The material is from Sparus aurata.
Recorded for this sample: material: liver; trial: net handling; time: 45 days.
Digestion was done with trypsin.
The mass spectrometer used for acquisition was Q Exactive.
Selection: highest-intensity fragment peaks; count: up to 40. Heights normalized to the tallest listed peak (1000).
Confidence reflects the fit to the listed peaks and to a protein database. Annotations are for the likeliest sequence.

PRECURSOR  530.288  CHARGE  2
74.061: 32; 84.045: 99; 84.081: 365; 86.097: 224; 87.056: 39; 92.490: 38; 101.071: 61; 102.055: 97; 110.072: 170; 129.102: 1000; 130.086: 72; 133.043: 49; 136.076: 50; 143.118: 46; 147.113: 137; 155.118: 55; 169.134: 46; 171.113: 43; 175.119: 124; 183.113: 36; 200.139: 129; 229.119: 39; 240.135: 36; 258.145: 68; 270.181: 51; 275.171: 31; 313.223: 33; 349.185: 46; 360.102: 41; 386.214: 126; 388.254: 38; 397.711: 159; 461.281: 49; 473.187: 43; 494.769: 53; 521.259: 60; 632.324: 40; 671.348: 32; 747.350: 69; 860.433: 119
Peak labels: 147.113 y1 | 275.171 y2 | 388.254 y3 | 632.324 y5 | 747.350 y6 | 860.433 y7 | 494.769 y8++ | 200.139 b2 | 313.223 b3 | 129.102 y1-H2O | 130.086 y1-NH3 | 258.145 y2-NH3 | 183.113 b2-NH3 | 360.102 int DED | 473.187 int LDED | 84.045 immonium E-H2O | 84.081 immonium K-NH3 | 86.097 immonium L/I | 101.071 immonium Q | 102.055 immonium E
Shortlist:
1. AKLDEDLQK (confident, 99%)
Chemical formula: C45H78N12O17
Theoretical neutral mass: 1058.5608 Da
Cleavages seen: 7 of 8